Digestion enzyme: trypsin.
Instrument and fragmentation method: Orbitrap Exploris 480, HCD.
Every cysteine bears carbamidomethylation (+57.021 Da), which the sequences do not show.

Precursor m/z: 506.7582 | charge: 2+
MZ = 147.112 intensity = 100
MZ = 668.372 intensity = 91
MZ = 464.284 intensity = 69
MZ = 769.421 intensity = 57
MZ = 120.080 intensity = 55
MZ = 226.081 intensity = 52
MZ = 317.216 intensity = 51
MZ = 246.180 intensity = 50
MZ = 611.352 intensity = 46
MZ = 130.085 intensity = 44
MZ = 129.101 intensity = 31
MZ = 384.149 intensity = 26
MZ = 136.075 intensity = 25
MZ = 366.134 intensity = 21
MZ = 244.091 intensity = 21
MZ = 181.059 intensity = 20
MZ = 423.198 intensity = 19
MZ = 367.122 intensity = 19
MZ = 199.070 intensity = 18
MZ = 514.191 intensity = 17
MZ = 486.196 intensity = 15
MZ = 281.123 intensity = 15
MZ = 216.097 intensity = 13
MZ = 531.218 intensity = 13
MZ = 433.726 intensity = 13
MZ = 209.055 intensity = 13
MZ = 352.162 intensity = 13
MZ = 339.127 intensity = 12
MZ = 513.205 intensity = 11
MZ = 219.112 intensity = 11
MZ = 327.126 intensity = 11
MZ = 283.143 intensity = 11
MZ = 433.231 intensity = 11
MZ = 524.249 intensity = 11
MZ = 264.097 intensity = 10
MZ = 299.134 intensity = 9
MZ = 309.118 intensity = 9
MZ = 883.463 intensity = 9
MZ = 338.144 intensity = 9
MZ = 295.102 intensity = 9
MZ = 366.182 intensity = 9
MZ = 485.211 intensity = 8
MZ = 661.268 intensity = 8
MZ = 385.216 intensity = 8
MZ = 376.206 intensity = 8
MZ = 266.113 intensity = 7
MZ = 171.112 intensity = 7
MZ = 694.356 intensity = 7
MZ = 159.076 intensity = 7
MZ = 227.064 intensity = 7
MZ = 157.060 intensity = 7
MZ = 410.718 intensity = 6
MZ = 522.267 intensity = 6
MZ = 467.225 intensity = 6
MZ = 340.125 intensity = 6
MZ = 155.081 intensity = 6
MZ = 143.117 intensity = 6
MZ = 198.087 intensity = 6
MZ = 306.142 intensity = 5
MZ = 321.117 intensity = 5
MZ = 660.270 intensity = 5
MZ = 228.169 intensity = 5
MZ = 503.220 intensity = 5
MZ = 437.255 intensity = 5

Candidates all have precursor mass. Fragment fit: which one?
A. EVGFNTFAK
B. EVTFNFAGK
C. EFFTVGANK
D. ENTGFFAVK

Choice D (ENTGFFAVK). Per candidate, the matched b and y ions number 2 for A, 2 for B, 2 for C and 10 for D.

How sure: 0.99
Explained peaks:
- y(1)+, 147.112
- y(2)+, 246.180
- y(3)+, 317.216
- y(4)+, 464.284
- y(5)+, 611.352
- y(6)+, 668.372
- y(7)+, 769.421
- y(7)++, 385.216
- y(8)+, 883.463
- b(2)+, 244.091
- y(1)-H2O+, 129.101
- y(1)-NH3+, 130.085
- y(2)-H2O+, 228.169
- y(7)-H2O++, 376.206
- y(8)-H2O++, 433.231
- y(8)-NH3++, 433.726
- b(2)-H2O+, 226.081
- b(2)-NH3+, 227.064
- b(3)-H2O+, 327.126
- b(4)-H2O+, 384.149
- b(5)-H2O+, 531.218
- a(2)+, 216.097
- int AV-CO, 143.117
- int TG, 159.076
- int AV, 171.112
- int FA, 219.112
- int TGF, 306.142
- int GFF, 352.162
- int GFFA, 423.198
- Imm-F, 120.080